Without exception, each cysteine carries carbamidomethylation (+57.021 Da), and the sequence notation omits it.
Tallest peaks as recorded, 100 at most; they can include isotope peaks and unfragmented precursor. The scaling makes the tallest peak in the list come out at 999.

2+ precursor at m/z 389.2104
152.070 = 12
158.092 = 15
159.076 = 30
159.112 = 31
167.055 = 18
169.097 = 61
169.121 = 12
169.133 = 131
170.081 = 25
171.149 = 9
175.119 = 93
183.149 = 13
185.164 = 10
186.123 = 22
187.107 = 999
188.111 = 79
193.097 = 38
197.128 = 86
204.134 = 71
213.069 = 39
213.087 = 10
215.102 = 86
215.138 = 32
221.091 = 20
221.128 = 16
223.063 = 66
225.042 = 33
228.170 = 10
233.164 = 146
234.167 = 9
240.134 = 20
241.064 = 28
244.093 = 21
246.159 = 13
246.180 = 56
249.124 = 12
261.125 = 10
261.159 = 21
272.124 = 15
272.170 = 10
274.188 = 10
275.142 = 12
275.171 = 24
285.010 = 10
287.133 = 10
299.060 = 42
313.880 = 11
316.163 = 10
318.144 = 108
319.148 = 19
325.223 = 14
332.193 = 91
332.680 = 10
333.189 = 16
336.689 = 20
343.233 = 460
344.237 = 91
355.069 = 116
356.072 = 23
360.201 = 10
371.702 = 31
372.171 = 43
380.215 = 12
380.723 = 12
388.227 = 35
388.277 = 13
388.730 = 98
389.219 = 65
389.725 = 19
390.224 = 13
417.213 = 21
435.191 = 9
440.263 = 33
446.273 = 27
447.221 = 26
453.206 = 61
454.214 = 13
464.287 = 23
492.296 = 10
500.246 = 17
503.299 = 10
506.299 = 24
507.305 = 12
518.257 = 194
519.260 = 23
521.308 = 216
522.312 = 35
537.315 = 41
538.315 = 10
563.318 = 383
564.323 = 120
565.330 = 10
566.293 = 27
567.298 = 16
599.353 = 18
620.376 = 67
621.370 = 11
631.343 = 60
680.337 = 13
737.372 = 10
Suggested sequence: DVGYPVK
Chance of being right: 90%
Other candidates: none in contention
PTMs: none
Elemental formula: C36H56N8O11
Intensity explained: 52%
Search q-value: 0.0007
Stretches of unproven order: D1-V2, V6-K7
Labelled peaks: 169.133 int PV-CO, 187.107 a2, 188.111 a2 isotope, 193.097 int GY-CO, 197.128 int PV, 215.102 b2, 221.091 int GY, 228.170 y2-H2O, 246.180 y2, 261.125 int YP, 272.124 b3, 318.144 int GYP, 319.148 int GYP isotope, 325.223 y3-H2O, 343.233 y3, 344.237 y3 isotope, 417.213 int VGYP, 435.191 b4, 506.299 y4, 507.305 y4 isotope, 563.318 y5, 564.323 y5 isotope, 565.330 y5 2nd isotope

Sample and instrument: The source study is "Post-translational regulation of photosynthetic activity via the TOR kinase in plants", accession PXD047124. Taxonomy: Nicotiana benthamiana. Sample details: material: leaf; treatment: biotin labelling; time: 30 min; extract: streptavidin enrichment of biotinylated proteins. The protease used was trypsin. Instrument = Q Exactive; fragmentation = HCD.